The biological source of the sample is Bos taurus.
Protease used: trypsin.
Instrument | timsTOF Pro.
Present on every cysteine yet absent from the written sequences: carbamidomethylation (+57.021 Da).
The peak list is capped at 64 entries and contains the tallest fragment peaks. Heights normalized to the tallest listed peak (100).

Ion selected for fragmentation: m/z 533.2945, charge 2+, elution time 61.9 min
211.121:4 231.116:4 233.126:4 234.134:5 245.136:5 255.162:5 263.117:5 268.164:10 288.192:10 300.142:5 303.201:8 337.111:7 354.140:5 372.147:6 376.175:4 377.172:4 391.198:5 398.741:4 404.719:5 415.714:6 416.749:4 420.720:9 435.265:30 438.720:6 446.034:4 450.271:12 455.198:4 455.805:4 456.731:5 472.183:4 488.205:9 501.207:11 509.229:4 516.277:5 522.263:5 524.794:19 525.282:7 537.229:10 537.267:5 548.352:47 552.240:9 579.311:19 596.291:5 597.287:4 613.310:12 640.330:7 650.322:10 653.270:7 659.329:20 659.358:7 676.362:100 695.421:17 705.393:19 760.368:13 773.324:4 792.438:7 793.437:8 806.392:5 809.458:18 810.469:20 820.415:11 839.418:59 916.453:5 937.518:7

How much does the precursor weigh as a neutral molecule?
1064.574 Da, calculated as (m/z − 1.00728) × 2.

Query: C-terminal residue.
Arginine, symbol R.

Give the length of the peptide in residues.
Residues: 8.

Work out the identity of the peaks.
435.27 y3 +FLR; 548.35 y4 +L; 695.42 y5 +F; 809.46 y6 +N; 937.52 y7 +Q; 792.44 y6-NH3; 354.14 b3-NH3; 501.21 b4-NH3; 613.31 b5-H2O; 760.37 b6-H2O; 522.26 internal-NFLF

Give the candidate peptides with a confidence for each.
QQNFLFLR (99%)

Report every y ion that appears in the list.
y3, y4, y5, y6 and y7.